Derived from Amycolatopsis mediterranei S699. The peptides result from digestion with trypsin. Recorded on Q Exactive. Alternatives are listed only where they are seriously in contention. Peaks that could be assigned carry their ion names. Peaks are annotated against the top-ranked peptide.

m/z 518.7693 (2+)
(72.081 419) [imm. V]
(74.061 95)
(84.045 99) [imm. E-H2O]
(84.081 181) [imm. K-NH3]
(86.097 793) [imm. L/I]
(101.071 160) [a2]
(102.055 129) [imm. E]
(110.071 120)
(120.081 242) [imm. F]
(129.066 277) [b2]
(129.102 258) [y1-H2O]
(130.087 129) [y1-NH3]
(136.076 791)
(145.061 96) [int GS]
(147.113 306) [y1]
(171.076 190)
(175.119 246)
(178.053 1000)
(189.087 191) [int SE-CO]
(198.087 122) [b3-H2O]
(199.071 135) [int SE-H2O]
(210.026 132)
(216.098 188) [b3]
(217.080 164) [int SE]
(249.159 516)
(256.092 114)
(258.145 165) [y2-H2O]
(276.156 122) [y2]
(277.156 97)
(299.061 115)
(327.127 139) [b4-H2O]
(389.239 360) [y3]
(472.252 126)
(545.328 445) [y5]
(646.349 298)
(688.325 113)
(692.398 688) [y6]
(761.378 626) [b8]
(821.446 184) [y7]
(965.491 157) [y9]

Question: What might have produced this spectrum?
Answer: AGSEFGVLEK [0.99]

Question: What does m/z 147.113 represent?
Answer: The ion observed at m/z 147.113 is y1. It represents the last residue (K), charge 1+.

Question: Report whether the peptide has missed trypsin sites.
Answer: The peptide contains none.